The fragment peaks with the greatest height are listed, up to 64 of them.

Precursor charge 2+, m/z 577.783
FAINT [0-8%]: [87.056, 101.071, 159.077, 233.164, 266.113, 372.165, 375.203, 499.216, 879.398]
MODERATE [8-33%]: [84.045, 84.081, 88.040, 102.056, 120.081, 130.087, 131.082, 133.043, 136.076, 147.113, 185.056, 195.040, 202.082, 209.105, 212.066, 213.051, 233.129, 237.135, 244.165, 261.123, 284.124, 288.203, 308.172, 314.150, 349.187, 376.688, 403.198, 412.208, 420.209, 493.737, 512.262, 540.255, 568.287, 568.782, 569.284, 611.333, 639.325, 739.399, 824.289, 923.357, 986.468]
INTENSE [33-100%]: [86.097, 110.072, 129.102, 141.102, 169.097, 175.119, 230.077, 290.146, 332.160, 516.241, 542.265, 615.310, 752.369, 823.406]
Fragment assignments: 84.045 Imm-E-H2O; 88.040 Imm-D; 102.056 Imm-E; 110.072 Imm-H; 136.076 Imm-Y; 141.102 a2; 169.097 b2; 175.119 y1; 209.105 int(AH); 233.129 int(PY-CO); 237.135 int(HV); 261.123 int(PY); 290.146 y2; 308.172 int(AHV); 314.150 b3-H2O; 332.160 b3; 372.165 int(YAH); 375.203 a4; 376.688 y6^2+; 403.198 b4; 412.208 y7^2+; 493.737 y8^2+; 499.216 y4-NH3; 512.262 a5; 516.241 y4; 540.255 b5; 542.265 y9^2+; 568.287 int(PYAHV); 568.782 parent-H2O^2+; 569.284 parent-H2O^2+ isotope; 611.333 a6; 615.310 y5; 639.325 b6; 752.369 y6; 823.406 y7; 986.468 y8
Peptide: APYAHVPEDR
Conf.: 0.99
Other possibilities: none
PTMs: none
Molecular formula: C51H75N15O16
Calculated mass: 1153.5516 Da
Intensity explained: 65%
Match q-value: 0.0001
Organism: Giardia intestinalis

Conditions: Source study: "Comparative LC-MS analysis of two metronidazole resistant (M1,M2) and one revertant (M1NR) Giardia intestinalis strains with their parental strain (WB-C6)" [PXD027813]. organism=Giardia lamblia ATCC 50803. Recorded for this sample: material: trophozoite cells; medium: TYI-S-33; strain: WB-C6; genotype: parental, metronidazole sensitive. The protease used was trypsin. MS2 spectra: HCD, acquired on Q Exactive Plus.